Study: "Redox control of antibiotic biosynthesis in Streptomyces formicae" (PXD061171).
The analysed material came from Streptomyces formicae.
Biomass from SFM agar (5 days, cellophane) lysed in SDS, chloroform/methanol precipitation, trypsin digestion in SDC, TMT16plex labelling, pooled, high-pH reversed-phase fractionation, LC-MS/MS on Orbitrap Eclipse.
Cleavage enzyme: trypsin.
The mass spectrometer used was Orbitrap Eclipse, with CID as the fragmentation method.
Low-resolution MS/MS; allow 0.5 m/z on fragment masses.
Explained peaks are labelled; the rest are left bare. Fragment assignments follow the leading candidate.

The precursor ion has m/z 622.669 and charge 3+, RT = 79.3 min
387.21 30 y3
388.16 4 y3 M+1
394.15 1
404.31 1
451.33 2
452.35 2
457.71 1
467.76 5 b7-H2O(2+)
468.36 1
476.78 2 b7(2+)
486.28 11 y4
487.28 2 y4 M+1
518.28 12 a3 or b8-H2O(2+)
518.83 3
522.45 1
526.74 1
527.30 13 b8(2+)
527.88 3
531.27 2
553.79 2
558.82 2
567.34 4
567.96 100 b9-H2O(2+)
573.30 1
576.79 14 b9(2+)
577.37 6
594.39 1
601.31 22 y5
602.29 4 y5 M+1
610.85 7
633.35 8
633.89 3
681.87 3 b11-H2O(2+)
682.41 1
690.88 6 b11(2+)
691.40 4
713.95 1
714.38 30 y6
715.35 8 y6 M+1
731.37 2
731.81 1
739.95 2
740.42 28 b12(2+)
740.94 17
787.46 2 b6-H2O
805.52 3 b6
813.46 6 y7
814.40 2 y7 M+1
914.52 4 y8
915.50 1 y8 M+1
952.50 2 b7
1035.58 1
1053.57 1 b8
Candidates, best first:
  [TMTpro]-VAADGSFTVLDVPDR: 0.99
PTMs: a TMTpro tag on the N-terminus; Monoisotopic mass: 1864.9855 Da; Bond coverage: 7 of 14; Protein: Ig-like domain repeat protein (KY5_5117, A0A291QFC0); Protein positions: 455-469; Residues whose order the peaks leave open: V1-S6, P13-R15